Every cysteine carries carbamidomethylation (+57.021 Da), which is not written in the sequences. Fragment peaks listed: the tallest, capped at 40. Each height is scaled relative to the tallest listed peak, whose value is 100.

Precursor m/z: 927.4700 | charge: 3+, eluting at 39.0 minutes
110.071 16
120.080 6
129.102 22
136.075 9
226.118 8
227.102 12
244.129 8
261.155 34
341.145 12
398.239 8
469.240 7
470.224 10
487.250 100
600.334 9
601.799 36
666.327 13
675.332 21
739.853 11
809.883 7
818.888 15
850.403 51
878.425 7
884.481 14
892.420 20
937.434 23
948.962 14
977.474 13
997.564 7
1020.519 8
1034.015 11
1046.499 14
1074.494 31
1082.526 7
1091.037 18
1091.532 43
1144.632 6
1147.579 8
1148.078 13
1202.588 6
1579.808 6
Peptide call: SRLTYNDSHKFESAFLGLNIPENK
Probability: 99%
Elemental formula: C124H190N34O39
Share of listed intensity explained: 96%
Bonds covered: 14 of 23
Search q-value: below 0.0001
Taxon: Prevotella intermedia
Precursor neutral mass: 2779.388 Da
Matched peaks: imm H at 110.071 | imm F at 120.080 | y1-H2O at 129.102 | imm Y at 136.075 | internal-PE at 227.102 | y4 2+ at 244.129 | y2 at 261.155 | internal-PEN at 341.145 | internal-LGLN at 398.239 | y4-H2O at 469.240 | y4-NH3 at 470.224 | y4 at 487.250 | y5 at 600.334 | b10 2+ at 601.799 | b11-H2O 2+ at 666.327 | b11 2+ at 675.332 | b12 2+ at 739.853 | b14-H2O 2+ at 809.883 | b14 2+ at 818.888 | b7 at 850.403 | y8 at 884.481 | b15 2+ at 892.420 | b8 at 937.434 | b16 2+ at 948.962 | b17 2+ at 977.474 | y9 at 997.564 | b18 2+ at 1034.015 | a9 at 1046.499 | b9 at 1074.494 | b19-NH3 2+ at 1082.526 | b19 2+ at 1091.037 | b19 2+ isotope at 1091.532 | y10 at 1144.632 | b20 2+ at 1147.579 | b20 2+ isotope at 1148.078 | b10 at 1202.588

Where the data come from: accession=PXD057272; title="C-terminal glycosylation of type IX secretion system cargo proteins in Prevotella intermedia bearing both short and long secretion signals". Sampled organism(s): Prevotella intermedia ATCC 25611 = DSM 20706. Experimental condition: strain: ATCC 25611; medium: brain-heart infusion and tryptic soy broth with hemin, vitamin K and cysteine; time: 24 h growth. Digestion of the proteins employed trypsin. Measured on Orbitrap Fusion Lumos.